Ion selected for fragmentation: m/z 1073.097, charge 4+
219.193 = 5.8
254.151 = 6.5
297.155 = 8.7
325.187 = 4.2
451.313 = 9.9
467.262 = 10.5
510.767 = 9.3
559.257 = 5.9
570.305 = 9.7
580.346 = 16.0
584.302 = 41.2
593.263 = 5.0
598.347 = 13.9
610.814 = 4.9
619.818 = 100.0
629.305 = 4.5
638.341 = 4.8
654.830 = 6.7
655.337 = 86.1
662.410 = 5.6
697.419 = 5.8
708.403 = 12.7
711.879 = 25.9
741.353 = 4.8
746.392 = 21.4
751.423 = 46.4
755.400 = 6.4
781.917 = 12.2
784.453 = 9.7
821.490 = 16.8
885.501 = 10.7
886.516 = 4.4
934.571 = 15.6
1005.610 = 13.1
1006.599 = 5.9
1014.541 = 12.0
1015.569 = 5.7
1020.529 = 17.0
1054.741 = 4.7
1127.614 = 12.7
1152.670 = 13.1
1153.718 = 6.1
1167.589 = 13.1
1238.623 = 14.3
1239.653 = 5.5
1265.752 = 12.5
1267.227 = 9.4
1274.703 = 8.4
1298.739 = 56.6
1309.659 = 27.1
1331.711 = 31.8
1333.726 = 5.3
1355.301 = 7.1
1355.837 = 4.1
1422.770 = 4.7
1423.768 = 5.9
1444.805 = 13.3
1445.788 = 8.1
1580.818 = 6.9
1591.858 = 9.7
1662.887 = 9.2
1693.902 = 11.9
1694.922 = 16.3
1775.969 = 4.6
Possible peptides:
#1 [iTRAQ8plex]-FADIPN[Deamidated]GFAALSAIPQAGLIQIIAFIGFLETSVM[Oxidation]K[iTRAQ8plex] | high
Modifications: an iTRAQ 8-plex tag on the N-terminus, deamidation on N6, oxidation on M34 and an iTRAQ 8-plex tag on K35 | Chemical formula: C187[13C]14H318N44[15N]2O54S | Bond coverage: 22 of 34 | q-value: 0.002 | Source protein: Fucoxanthin-chlorophyll a-c binding protein B, chloroplastic (FCPB, Q08585) | Location: 101-135 | Species: Phaeodactylum tricornutum | Order not shown by the fragments: F1-D3, P5-G7, S12-A13, P15-I22
Identified fragments: int. PQA at 297.155; y1 at 451.313; int. PQAGL at 467.262; int. PQAGLI at 580.346; y2 at 598.347; b3 at 638.341; y3 at 697.419; b4 at 751.423; y4 at 784.453; y5 at 885.501; y6 at 1014.541; b7 at 1020.529; y7 at 1127.614; b8 at 1167.589; b9 at 1238.623; y8 at 1274.703; y21++ at 1298.739; b10 at 1309.659; y9 at 1331.711; y22++ at 1355.301; b11 at 1422.770; b11 isotope at 1423.768; y10 at 1444.805; b13 at 1580.818; y11 at 1591.858; y12 at 1662.887; b14 at 1693.902; y13 at 1775.969

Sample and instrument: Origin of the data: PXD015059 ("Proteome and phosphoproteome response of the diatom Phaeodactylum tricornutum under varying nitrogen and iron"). Material from Phaeodactylum tricornutum was analysed. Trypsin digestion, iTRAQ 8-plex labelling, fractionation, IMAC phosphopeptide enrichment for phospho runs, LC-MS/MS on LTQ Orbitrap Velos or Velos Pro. Sample conditions: material: cells. Protease for the digest: trypsin. MS used: LTQ Orbitrap Velos.